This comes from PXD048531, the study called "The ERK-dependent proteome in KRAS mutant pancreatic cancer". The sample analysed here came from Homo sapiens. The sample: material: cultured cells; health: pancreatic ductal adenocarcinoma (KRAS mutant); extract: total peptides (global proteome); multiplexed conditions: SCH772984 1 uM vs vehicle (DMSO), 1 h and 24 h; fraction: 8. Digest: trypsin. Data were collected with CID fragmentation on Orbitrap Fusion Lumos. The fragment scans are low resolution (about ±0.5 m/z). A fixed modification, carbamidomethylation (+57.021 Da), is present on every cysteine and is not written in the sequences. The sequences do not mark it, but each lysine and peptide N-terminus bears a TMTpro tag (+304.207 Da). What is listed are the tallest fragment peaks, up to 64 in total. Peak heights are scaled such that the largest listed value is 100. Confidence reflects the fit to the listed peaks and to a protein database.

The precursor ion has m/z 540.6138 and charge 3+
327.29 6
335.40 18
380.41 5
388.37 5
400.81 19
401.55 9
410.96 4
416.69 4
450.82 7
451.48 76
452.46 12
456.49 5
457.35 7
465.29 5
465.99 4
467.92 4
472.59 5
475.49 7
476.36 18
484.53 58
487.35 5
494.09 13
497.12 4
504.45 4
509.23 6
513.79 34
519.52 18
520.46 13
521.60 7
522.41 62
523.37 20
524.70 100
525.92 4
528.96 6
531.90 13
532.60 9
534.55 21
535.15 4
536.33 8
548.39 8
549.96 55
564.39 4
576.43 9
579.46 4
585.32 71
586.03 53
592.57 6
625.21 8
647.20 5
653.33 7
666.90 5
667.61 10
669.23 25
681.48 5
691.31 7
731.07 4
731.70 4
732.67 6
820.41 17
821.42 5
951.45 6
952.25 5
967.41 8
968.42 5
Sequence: QEEEM(ox)MAK
Match probability: 0.50
Alternative assignments: QEEEMM(ox)AK - 0.50
Too few site-determining ions to place the modification firmly.
Identified fragments, assuming the first: 400.81 = y4^2+ | 451.48 = y1 | 452.46 = y1 isotope | 465.29 = y5^2+ | 484.53 = b5^2+ | 522.41 = y2 | 523.37 = y2 isotope | 549.96 = b6^2+ | 576.43 = b7-18^2+ | 585.32 = b7^2+ | 653.33 = y3 | 691.31 = b3 | 820.41 = b4 | 821.42 = b4 isotope | 967.41 = b5 | 968.42 = b5 isotope